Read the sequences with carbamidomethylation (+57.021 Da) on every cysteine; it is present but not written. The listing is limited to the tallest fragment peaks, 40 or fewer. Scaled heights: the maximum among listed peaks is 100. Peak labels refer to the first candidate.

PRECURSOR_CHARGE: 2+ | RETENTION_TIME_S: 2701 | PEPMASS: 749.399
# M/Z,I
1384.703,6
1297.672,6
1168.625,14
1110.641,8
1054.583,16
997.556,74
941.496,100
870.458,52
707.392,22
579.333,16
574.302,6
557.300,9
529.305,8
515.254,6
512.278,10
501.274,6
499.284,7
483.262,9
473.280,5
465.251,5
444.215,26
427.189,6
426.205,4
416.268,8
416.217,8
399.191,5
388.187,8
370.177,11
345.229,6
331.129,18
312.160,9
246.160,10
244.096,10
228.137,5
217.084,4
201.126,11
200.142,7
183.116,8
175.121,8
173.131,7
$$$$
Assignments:
y1	175.121
y2	246.160
y3	345.229
y4	416.268
y5	579.333
y6	707.392
y7	870.458
y8	941.496
y9	1054.583
y10	1168.625
y11	1297.672
y12	1384.703
b2	201.126
b4	444.215
b5	557.300
b2-H2O	183.116
b3-H2O	312.160
b4-H2O	426.205
b4-NH3	427.189
a2	173.131
a4	416.217
a5	529.305
int NI-CO	200.142
int SE	217.084
int NI	228.137
int EN	244.096
int SEN	331.129
Putative peptide: ISENIAYQYAVAR
Certainty: firm
Chemical formula: C67H104N18O21 | Matched intensity: 72% | Backbone bonds with an ion: 12 of 12 | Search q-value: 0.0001 | Source protein: Glucose-6-phosphate isomerase (pgi, A0A1D2LA04) | Measured neutral mass: 1496.783 Da
Looks chimeric with: TSAGALPLNVAAQER, 2+, precursor 749.41. Ions: b5 388.187, b6 501.274, y5 574.302, y9 997.556, y10 1110.641

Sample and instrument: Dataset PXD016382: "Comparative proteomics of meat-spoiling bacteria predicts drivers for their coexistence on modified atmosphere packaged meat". Sample conditions: material: bacterial cells; medium: meat simulation medium; time: exponential growth phase. Proteolysis was carried out with trypsin. Fragmentation by HCD; spectra measured on Q Exactive HF-X.